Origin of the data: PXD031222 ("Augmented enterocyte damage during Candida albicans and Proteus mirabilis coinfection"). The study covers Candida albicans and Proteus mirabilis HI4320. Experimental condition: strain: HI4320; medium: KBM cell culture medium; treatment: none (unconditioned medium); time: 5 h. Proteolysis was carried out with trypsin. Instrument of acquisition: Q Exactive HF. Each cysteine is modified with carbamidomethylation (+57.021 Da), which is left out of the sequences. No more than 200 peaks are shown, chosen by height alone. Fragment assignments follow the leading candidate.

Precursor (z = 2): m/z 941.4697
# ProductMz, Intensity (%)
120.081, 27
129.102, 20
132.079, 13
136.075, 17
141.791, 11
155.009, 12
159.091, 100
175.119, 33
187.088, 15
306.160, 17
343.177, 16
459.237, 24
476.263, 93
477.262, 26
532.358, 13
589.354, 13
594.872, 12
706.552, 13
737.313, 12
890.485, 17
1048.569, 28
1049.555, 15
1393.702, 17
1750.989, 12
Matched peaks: 120.08 immonium F, 129.10 a2, 159.09 immonium W, 175.12 y1, 343.18 b3, 459.24 y4-NH3, 476.26 y4, 477.26 y4 13C, 589.35 y5, 890.49 y8, 1048.57 y10
Proposed sequence: GVWFSEQGTGMIIPGFR, probability 90%
Modifications: none; Theoretical neutral mass: 1880.9243 Da; Precursor error: +0.3 ppm; Bonds covered: 6 of 16; Source protein: Ribokinase (rbsK_4, A0A379FJ86); Order not shown by the fragments: G1-W3, F4-Q7, G8-T9, G10-I12, P14-F16